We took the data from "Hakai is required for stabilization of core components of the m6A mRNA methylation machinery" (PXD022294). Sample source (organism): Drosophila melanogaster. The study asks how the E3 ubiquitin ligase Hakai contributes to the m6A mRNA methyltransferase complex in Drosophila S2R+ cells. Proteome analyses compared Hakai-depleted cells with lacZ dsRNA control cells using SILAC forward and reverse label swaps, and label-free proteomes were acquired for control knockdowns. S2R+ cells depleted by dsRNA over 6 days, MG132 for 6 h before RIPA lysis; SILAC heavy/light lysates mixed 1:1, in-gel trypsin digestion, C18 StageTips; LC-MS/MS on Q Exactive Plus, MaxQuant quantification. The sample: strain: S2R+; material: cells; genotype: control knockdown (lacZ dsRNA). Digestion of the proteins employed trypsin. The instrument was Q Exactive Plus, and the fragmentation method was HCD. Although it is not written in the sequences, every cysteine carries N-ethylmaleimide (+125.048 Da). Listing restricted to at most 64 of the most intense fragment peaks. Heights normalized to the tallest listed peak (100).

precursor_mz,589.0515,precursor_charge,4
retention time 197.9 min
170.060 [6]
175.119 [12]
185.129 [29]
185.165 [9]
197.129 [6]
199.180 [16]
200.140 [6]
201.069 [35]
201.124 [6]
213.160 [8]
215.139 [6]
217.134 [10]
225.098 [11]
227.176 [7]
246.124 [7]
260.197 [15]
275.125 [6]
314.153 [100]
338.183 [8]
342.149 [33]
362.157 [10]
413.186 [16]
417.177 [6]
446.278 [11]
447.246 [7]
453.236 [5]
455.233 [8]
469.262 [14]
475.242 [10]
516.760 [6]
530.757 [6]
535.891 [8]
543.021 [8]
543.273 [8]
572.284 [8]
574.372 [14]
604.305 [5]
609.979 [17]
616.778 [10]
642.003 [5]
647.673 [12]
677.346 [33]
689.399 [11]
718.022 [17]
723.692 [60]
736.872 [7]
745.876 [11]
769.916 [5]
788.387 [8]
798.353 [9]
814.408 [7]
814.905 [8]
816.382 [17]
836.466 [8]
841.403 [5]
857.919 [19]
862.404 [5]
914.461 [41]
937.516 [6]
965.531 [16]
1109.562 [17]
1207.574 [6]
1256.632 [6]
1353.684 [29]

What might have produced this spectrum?
AICLLSHHPFGDTFDKWLK [0.99]

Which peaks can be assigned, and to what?
260.197	y2
446.278	y3
574.372	y4
689.399	y5
836.466	y6
937.516	y7
469.262	y7++
1109.562	y9
1256.632	y10
1353.684	y11
677.346	y11++
745.876	y12++
814.408	y13++
543.273	y13+++
857.919	y14++
572.284	y14+++
914.461	y15++
609.979	y15+++
647.673	y16+++
723.692	y17+++
543.021	y17++++
185.129	b2
413.186	b3
736.872	y12-H2O++
199.180	int LL-CO
201.124	int LS
225.098	int SH
227.176	int LL
275.125	int HH
314.153	int IC-CO
338.183	int LSH
342.149	int IC
362.157	int SHH
417.177	int PFGD
455.233	int ICL
475.242	int LSHH
814.905	y13++ M+1